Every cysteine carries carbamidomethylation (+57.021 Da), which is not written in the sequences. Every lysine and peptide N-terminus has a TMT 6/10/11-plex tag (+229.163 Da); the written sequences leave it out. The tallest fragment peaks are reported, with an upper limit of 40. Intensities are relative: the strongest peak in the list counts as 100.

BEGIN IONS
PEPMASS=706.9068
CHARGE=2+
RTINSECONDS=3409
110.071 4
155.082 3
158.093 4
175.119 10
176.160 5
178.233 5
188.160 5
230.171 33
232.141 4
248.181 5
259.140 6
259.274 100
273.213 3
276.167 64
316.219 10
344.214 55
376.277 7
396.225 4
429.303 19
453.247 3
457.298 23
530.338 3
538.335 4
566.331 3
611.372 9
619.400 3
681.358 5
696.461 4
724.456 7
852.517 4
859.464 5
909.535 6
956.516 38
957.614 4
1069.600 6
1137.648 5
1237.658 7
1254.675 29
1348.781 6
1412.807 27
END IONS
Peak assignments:
175.119 → y1
276.167 → y2
859.464 → y8
956.516 → y9
1069.600 → y10
344.214 → b1
457.298 → b2
611.372 → b4
724.456 → b5
852.517 → b6
909.535 → b7
1137.648 → b9
158.093 → y1-NH3
259.140 → y2-NH3
316.219 → a1
429.303 → a2
696.461 → a5
1412.807 → p
155.082 → int(PG)
396.225 → int(PGLQ)
453.247 → int(PGLQG)
566.331 → int(PGLQGI)
230.171 → cleaved tag
Proposed peptides:
#1 NIPGLQGIDTR, probability 99%
Modifications: only the fixed ones
Molecular formula: C58[13C]4H106N17[15N]O19
Monoisotopic mass: 1411.7986 Da
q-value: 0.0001
Protein: Carbamoyl phosphate synthase pyrimidine-specific small chain (pyrAA, P25993)
Observed mass: 1411.799 Da

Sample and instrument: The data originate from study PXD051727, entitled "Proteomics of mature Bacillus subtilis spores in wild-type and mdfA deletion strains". Taxon: Bacillus subtilis PY79. Experimental condition: strain: PY79; material: mature spores; extract: high pH reversed-phase peptide fraction; fraction: 5. Proteins were cut into peptides with trypsin. The instrument used was Orbitrap Fusion.